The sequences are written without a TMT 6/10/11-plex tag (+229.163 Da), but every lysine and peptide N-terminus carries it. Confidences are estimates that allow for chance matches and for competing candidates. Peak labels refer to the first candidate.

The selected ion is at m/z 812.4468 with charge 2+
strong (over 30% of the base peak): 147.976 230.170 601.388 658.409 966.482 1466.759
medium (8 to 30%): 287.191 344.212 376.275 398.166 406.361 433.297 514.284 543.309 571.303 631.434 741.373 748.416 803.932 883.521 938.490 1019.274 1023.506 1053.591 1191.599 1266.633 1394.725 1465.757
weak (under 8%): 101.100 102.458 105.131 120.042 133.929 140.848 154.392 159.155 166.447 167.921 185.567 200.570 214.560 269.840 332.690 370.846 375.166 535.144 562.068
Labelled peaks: 230.17 -> whole tag; 287.19 -> b1; 344.21 -> b2; 376.28 -> y1; 398.17 -> internal P(+15.99)GGP(+15.99)G; 433.30 -> y2; 514.28 -> b4; 543.31 -> a5; 571.30 -> b5; 601.39 -> y4; 658.41 -> y5; 741.37 -> b7; 803.93 -> precursor-NH3++; 883.52 -> y7; 938.49 -> a9; 966.48 -> b9; 1023.51 -> b10; 1053.59 -> y9; 1191.60 -> b12
Interpretation: GGP(+15.99)GGP(+15.99)GPQGPAGK
Confidence: moderate, 75%
Competing matches: -

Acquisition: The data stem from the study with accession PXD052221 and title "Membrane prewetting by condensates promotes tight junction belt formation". Derived from Canis lupus familiaris. Experimental condition: strain: MDCK-II. Enzyme: trypsin. The experiment used Orbitrap Fusion Lumos as its mass spectrometer.